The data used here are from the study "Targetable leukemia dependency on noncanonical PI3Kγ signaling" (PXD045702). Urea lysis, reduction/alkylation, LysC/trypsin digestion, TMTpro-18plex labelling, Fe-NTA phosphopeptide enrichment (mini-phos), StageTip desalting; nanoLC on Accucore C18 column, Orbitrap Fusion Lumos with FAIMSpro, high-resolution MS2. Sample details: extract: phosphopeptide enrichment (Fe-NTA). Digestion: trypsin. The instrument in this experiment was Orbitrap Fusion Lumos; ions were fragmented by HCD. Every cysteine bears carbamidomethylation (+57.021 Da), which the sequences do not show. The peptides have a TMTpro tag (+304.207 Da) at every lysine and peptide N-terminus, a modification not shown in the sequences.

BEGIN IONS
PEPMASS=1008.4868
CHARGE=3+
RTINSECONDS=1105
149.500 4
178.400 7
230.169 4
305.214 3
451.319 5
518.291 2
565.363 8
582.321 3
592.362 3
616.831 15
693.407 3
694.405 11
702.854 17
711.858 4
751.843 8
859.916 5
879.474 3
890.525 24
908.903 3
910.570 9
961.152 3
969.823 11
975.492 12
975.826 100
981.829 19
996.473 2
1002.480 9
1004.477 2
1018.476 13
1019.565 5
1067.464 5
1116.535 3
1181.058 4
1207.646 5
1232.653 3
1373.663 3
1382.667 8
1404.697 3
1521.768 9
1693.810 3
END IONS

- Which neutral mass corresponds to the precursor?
  The expression (m/z − 1.00728) × 3 evaluates to 3022.439 Da.

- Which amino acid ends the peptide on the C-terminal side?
  Lysine, written K.

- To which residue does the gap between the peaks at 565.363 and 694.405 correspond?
  The two peaks differ by 129.042; this matches glutamate (E), residue mass 129.043.

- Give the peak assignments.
  305.214 tag ion; 451.319 y1; 518.291 b7^2; 565.363 y2; 582.321 b8^2; 592.362 b3; 616.831 b9-H3PO4^2; 693.407 b4; 694.405 y3; 702.854 b11-H3PO4^2; 751.843 b11^2; 859.916 b14-H3PO4^2; 879.474 b6; 890.525 y5; 908.903 b14^2; 975.826 parent-H3PO4^3; 1002.480 parent-H2O^3; 1018.476 b17-H3PO4^2; 1019.565 y6; 1067.464 b17^2; 1116.535 b19-H3PO4^2; 1181.058 b20-H3PO4^2; 1207.646 y8; 1232.653 b9-H3PO4; 1404.697 b11-H3PO4; 1521.768 y11; 1693.810 y13

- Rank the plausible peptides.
  STVTGERQS(ph)GDGQESTEPVENK 99%

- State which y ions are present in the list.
  y1, y2, y3, y5, y6, y8, y11 and y13.

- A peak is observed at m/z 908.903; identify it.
  m/z 908.903 is identified as b14^2, representing the first 14 residues (STVTGERQSGDGQE), charge 2+.

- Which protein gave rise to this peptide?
  Protein CASC3 (CASC3, O15234), residues 140 to 161.